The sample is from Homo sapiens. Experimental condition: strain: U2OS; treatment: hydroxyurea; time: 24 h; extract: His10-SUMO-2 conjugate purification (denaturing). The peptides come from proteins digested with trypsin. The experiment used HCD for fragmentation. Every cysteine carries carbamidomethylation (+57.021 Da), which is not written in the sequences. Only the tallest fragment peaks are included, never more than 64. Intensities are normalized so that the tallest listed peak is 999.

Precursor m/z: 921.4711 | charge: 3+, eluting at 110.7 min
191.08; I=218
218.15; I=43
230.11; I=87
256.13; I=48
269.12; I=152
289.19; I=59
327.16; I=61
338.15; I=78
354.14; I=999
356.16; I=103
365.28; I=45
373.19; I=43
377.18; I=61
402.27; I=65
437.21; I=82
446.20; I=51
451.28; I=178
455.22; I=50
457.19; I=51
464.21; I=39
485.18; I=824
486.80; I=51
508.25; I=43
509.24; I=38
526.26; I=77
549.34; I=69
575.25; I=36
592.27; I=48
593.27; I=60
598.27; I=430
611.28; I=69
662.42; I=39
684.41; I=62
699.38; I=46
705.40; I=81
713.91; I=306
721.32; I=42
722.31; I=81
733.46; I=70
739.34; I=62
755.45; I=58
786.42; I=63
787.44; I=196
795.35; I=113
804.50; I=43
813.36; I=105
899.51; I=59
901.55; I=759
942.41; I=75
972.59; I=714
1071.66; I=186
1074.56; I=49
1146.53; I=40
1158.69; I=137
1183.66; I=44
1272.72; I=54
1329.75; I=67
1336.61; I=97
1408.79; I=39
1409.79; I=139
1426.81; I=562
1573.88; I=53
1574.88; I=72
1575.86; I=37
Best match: (+43.01)-FYMIQSFTQFPGNSVAPAALFLAAK (almost certain, 99%)
Modified residues: carbamylation on the N-terminus
Explained intensity: 85%
Cleavages seen: 20 of 24
Taxon: Homo sapiens
Fragment matches: 191.08 b1 | 218.15 y2 | 230.11 internal-TQ | 269.12 internal-PGN | 289.19 y3 | 354.14 b2 | 356.16 internal-PGNS | 373.19 internal-MIQ | 377.18 internal-FTQ | 402.27 y4 | 451.28 y9++ | 455.22 internal-PGNSV | 457.19 a3 | 464.21 internal-QSFT | 485.18 b3 | 486.80 y10++ | 526.26 internal-PGNSVA | 549.34 y5 | 598.27 b4 | 662.42 y6 | 713.91 y15++ | 733.46 y7 | 787.44 y16++ | 795.35 b6-H2O | 804.50 y8 | 813.36 b6 | 901.55 y9 | 942.41 b7-H2O | 972.59 y10 | 1071.66 y11 | 1074.56 y21-NH3++ | 1158.69 y12 | 1272.72 y13 | 1329.75 y14 | 1336.61 b10 | 1408.79 y15-H2O | 1409.79 y15-NH3 | 1426.81 y15 | 1573.88 y16 | 1574.88 y16 iso1